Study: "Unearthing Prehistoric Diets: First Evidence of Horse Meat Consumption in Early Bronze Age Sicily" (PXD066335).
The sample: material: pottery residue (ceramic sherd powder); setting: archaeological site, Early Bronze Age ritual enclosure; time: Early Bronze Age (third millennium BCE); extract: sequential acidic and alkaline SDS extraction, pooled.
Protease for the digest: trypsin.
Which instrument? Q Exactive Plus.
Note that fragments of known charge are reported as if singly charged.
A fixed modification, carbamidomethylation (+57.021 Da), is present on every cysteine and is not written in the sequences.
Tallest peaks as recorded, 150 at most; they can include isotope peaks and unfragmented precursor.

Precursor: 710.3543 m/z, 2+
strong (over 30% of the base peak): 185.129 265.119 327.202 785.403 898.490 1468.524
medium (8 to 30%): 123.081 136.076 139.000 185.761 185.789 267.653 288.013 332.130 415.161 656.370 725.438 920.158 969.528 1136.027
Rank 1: LAGVEVSELIQM[+15.9949]D (prob. 0.55)
Peaks accounted for:
| m/z | ion |
|---|---|
| 185.13 | b2 |
| 656.37 | b7 |
| 785.40 | b8 |
| 898.49 | b9 |